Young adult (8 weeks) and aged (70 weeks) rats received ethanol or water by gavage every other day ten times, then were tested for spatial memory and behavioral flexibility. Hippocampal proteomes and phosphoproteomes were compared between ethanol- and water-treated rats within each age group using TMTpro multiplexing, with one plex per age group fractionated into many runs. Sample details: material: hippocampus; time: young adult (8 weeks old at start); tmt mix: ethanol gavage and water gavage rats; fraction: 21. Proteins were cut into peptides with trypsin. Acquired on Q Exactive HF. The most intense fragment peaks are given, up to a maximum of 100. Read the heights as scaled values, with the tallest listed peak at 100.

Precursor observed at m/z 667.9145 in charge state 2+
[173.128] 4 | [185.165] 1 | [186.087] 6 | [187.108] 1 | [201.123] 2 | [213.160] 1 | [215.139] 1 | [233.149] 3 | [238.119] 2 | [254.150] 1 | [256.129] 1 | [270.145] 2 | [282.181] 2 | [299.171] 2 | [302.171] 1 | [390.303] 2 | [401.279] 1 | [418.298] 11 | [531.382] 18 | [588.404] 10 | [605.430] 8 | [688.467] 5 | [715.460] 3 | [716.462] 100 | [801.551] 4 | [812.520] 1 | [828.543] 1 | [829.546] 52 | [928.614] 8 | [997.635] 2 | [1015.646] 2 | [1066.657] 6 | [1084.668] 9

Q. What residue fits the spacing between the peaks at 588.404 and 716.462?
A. Taking the difference yields 128.058, in agreement with glutamine (Q), residue mass 128.059.

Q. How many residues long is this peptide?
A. Residues: 10.

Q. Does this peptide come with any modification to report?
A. Yes. Modification(s): a TMTpro tag on the N-terminus.

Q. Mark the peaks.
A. 173.128 [internal SI-CO], 185.165 [internal IV-CO], 186.087 [internal GQ], 187.108 [internal VS], 201.123 [internal SI], 213.160 [internal IV], 215.139 [y2-H2O], 233.149 [y2], 299.171 [internal IGQ], 302.171 [y3-H2O], 390.303 [a1], 418.298 [b1], 531.382 [b2], 588.404 [b3], 688.467 [a4], 716.462 [b4], 801.551 [a5], 812.520 [b5-NH3], 829.546 [b5], 928.614 [b6], 997.635 [b7-H2O], 1015.646 [b7], 1084.668 [b8-H2O]

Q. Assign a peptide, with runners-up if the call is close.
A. [+304.2071]-LIGQIVSSIT (confidence 0.99)

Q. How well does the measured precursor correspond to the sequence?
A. Against the calculated m/z of 667.9144, the error is +0.2 ppm.

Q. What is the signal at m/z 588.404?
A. m/z: 588.404 | Ion: b3 | Description: the first 3 residues (LIG), charge 1+

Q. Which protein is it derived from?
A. Tubulin alpha-1A chain (Tuba1a, P68370), residues 230 to 239 (not unique: other genes encoding it, 4).

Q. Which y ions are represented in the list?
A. y2.